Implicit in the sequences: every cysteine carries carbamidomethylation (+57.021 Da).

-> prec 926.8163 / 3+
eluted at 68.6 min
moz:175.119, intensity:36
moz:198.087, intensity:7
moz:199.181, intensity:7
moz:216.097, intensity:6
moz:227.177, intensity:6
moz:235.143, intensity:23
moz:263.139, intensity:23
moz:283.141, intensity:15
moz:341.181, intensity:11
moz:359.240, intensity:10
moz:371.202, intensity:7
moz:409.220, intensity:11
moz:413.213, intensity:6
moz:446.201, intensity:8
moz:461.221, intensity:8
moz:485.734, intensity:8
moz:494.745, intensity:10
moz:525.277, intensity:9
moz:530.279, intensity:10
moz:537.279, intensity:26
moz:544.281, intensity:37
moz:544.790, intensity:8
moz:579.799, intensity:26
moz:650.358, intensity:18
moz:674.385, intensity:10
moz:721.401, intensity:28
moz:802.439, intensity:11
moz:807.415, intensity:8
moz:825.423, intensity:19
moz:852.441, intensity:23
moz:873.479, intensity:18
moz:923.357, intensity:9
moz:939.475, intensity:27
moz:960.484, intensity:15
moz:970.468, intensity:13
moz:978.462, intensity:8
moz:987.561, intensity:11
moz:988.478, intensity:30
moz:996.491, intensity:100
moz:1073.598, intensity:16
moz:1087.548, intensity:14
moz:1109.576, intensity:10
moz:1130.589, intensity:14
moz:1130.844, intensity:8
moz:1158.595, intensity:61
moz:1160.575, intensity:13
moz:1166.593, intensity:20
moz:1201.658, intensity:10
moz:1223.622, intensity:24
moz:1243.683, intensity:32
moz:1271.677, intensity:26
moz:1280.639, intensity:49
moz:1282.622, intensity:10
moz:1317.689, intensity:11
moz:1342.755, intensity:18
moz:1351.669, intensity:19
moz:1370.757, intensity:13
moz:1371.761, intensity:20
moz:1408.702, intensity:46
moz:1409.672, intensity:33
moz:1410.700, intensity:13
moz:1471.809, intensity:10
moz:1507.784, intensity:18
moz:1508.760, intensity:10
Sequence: ESGLRPGQYVAIVGAGGGLGSMAIQYAR (prob. 0.99)
Molecular formula: C121H196N36O37S
Monoisotopic mass: 2777.4283 Da
Mass error: -0.4 ppm
Explained intensity: 73%
Taxon: Madurella mycetomatis
Measured neutral mass: 2777.427 Da
Order not fixed by the main ion series: E1-Q8, Y26-A27
Peaks accounted for: {"y9": 996.491, "b11": 1158.595, "y13": 1280.639, "y15": 1408.702, "b10^2": 544.281, "y1": 175.119, "a12": 1243.683, "b9": 988.478, "y6": 721.401, "y8": 939.475, "y4": 537.279, "b12": 1271.677, "b11^2": 579.799, "y12": 1223.622, "y7": 852.441, "b5-H2O^2": 263.139, "y11": 1166.593, "b13 isotope": 1371.761, "b8": 825.423, "y14": 1351.669, "y5": 650.358, "y16": 1507.784, "a13": 1342.755, "int. PGQ": 283.141, "b10": 1087.548, "a11": 1130.589, "b13": 1370.757, "b9-H2O": 970.468, "y3": 409.220, "y10": 1109.576, "b9^2": 494.745, "b5-H2O": 525.277, "b8-H2O": 807.415, "int. PGQY": 446.201, "b9-H2O^2": 485.734, "b8^2": 413.213}

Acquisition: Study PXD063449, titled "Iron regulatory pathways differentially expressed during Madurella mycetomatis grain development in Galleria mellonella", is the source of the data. This sample is of Madurella mycetomatis origin. The sample: strain: MM55; material: mycelia; treatment: iron limitation; time: 7 days; medium: iron-deplete yeast nitrogen base with glucose and glutamine, pH 6.5; extract: SDS lysate, FASP tryptic digest. Peptides were produced with trypsin as the protease. MS/MS on Q Exactive, fragmentation by HCD.